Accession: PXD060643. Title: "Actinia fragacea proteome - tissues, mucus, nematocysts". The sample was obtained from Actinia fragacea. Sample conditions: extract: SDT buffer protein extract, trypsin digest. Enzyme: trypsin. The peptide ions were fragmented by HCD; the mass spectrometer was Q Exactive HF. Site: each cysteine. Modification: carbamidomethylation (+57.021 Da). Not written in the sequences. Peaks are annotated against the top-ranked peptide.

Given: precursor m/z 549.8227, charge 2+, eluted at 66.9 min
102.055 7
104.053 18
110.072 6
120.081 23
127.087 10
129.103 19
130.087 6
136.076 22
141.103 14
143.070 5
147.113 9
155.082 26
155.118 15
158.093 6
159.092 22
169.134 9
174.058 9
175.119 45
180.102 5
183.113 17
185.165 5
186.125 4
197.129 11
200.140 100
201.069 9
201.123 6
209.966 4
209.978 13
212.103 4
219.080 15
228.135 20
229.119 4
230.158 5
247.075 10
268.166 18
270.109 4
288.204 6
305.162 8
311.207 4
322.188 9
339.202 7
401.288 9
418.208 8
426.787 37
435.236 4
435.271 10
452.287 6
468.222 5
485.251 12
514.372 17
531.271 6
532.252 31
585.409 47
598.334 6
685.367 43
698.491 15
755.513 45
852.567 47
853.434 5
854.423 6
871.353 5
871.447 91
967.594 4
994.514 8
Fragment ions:
imm(M)	104.05
y1-NH3	158.09
y1	175.12
a2	219.08
b2	247.08
PGL internal	268.17
DPG internal	270.11
y2	288.20
PGLA internal	339.20
y3	401.29
y8^2	426.79
PGLAI internal	452.29
y4	514.37
y5	585.41
y6	698.49
y7	755.51
y8	852.57
y9	967.59
ID: MDPGLAILLR 0.99
Modifications: none; Calculated mass: 1097.6267 Da; Precursor mass error: +3.8 ppm; Explained intensity: 35%; Backbone bonds with an ion: 9 of 9; From protein: Alpha-dioxygenase 2-like (LOC116304421, A0A6P8ISX8); Position in protein: 1-10; Precursor neutral mass: 1097.631 Da